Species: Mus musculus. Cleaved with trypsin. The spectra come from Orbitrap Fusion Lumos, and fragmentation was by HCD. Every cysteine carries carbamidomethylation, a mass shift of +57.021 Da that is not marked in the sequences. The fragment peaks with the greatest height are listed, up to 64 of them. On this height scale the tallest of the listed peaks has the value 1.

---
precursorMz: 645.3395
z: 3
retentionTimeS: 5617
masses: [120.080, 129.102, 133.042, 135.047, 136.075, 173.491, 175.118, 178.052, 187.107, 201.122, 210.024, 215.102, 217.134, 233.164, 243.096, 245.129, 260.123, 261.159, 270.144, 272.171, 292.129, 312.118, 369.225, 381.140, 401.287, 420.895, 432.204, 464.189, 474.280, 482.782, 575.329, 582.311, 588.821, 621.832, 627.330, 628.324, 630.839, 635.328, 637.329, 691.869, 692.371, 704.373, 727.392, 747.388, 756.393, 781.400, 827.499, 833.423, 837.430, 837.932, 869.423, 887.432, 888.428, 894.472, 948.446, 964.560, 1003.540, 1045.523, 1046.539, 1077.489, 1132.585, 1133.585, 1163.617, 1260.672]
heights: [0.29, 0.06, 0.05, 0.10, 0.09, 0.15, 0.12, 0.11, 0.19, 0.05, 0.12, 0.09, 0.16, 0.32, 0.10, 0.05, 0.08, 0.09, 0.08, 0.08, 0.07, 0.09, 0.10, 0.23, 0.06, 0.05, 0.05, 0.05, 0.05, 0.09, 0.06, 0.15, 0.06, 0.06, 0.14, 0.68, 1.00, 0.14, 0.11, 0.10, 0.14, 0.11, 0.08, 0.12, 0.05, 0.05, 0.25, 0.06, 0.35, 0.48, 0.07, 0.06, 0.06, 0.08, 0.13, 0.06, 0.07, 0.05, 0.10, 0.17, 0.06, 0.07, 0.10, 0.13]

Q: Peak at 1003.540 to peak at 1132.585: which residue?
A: With a residue mass of 129.043, glutamate (E) matches the gap of 129.045.

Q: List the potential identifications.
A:
  FLYQLHETEKEDLIR [confident]

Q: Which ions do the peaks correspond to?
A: Imm-F (120.08) | Imm-Y (136.08) | y1 (175.12) | a2 (233.16) | b2 (261.16) | y3 (401.29) | y5-NH3 (628.32) | y10++ (635.33) | y11++ (691.87) | y11++ 13C (692.37) | y12-NH3++ (747.39) | y13++ (837.43) | y13++ 13C (837.93) | y8 (1003.54) | y9 (1132.59) | y9 13C (1133.59)

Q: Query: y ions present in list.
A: y1, y3, y8, y9, y10, y11 and y13.

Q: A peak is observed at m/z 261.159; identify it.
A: m/z 261.159 represents b2, namely the first 2 residues (FL), charge 1+.

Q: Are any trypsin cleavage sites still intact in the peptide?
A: 1 skipped, after K10.

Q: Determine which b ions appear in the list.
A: b2.